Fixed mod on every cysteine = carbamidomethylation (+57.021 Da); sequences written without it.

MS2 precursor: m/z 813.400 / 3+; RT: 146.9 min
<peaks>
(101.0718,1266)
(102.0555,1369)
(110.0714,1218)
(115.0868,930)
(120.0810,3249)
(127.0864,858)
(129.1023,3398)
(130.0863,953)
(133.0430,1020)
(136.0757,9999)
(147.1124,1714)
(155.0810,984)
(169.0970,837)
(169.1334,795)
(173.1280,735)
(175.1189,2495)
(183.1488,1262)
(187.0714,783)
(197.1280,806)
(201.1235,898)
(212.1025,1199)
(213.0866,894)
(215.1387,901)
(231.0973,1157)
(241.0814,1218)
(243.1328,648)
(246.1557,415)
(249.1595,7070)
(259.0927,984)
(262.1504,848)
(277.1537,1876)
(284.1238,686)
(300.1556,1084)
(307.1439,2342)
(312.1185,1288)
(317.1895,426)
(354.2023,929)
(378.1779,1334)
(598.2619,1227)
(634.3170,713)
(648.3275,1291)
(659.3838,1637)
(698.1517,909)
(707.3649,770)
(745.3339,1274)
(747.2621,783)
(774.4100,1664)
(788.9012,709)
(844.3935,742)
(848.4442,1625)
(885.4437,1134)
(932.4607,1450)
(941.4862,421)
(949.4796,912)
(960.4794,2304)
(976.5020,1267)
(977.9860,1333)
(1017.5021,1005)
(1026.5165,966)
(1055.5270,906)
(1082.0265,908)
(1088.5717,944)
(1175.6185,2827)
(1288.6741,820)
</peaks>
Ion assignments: 147.1124: y1 +K | 307.1439: y2 +C | 378.1779: y3 +A | 598.2619: y5 +GY | 745.3339: y6 +F | 844.3935: y7 +V | 885.4437: y17^2+ | 977.9860: y20^2+ +GGA | 1026.5165: y21^2+ +P | 259.0927: b2 +EE | 949.4796: b21^2+ | 129.1023: y1-H2O | 130.0863: y1-NH3 | 848.4442: y16-NH3^2+ | 1017.5021: y21-H2O^2+ | 1082.0265: y23-NH3^2+ | 241.0814: b2-H2O | 312.1185: b3-H2O | 788.9012: b18-H2O^2+ | 102.0555: a1 | 231.0973: a2 | 127.0864: GP-CO internal | 155.0810: GP internal | 212.1025: GPG internal | 215.1387: EL-CO internal | 243.1328: EL internal | 120.0810: immonium F | 133.0430: immonium C(cam) | 136.0757: immonium Y
Likeliest peptide: EEAGPGGAGGGGSRVELLVFGYACK
Probability: 90%
Calculated monoisotopic mass: 2437.1696 Da
Share of listed intensity explained: 51%
Cleavages seen: 11 of 24
Source protein: Splicing factor, suppressor of white-apricot homolog (SFSWAP, Q12872)
Position in protein: 19-43
Precursor neutral mass: 2437.178 Da
Order not shown by the fragments: A3-G4, G6-A8, G9-L18

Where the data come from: Sample source (organism): Homo sapiens. Experimental condition: material: peripheral blood mononuclear cells; treatment: inflammatory stimulation; extract: nuclear proteins; method: Q Exactive LC-MS/MS. Proteolysis: trypsin. These are HCD spectra.